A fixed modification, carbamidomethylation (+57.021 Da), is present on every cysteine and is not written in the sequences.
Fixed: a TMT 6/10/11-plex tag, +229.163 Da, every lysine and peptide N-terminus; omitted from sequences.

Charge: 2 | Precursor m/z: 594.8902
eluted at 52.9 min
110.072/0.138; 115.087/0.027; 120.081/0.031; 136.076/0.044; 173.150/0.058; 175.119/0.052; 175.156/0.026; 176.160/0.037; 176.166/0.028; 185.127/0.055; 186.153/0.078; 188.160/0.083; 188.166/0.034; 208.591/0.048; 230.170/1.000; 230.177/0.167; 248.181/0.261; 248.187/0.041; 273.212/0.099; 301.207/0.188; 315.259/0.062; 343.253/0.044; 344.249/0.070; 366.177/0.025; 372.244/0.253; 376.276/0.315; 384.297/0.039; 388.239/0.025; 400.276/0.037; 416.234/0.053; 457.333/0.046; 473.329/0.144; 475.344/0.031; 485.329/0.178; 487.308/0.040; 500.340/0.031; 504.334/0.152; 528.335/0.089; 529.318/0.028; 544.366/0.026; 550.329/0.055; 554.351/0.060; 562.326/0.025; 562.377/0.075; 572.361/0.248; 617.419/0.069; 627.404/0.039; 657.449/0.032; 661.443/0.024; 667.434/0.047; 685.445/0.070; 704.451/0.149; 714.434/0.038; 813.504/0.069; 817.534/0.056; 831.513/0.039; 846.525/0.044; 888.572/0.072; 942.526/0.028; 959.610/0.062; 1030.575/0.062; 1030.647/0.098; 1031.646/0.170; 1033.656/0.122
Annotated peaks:
tag ion 230.170
a1+ 273.212
b1+ 301.207
a2+ 344.249
b2+ 372.244
y1+ 376.276
a3+ 457.333
b3+ 485.329
y2-NH3+ 487.308
y2+ 504.334
a4+ 544.366
b4-H2O+ 554.351
b4+ 572.361
y3+ 617.419
a5+ 657.449
b5-H2O+ 667.434
b5+ 685.445
y4+ 704.451
b6+ 813.504
y5+ 817.534
y6+ 888.572
Shortlist: {"AALSIQK": "very strong"}
Molecular formula: C48[13C]8H99N11[15N]2O14
Explained intensity: 55%
Bonds covered: 6 of 6
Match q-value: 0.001
Precursor neutral mass: 1187.766 Da
Order not shown by the fragments: none

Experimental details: Species sampled: Homo sapiens. Recorded for this sample: run type: fraction series; material: cells; fraction: 6. Protein digestion was performed with trypsin. Fragment spectra were generated by HCD and measured on Q Exactive HF.